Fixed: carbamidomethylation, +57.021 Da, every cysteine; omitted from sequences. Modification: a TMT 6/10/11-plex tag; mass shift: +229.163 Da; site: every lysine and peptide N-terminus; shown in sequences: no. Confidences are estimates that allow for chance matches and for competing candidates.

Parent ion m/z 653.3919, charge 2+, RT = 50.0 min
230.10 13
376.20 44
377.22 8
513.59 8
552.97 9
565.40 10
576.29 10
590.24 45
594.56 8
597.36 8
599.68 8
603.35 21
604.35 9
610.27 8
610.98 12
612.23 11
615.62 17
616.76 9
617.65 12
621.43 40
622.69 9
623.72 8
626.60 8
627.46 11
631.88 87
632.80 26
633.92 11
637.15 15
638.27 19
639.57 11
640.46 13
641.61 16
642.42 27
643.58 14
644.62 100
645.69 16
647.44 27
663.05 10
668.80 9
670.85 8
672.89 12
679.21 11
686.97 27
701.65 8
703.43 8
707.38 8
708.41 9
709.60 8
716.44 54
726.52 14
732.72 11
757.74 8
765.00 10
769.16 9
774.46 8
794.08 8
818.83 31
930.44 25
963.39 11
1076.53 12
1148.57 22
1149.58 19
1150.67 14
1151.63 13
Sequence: SASDINLK - fair; ASSDIQVK - speculative
Peak assignments for the leading candidate:
ion	m/z
y1	376.20
y1 13C	377.22
b4	590.24
y3	603.35
y3 13C	604.35
precursor-H2O^2+	644.62
b5	703.43
y4	716.44
b7	930.44

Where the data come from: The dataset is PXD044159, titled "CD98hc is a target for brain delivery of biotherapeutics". Source organism: Homo sapiens. Digest: trypsin. The fragmentation method was CID, and the measurements were made on Orbitrap Fusion. Fragments were measured at unit resolution, so match them within 0.5 m/z.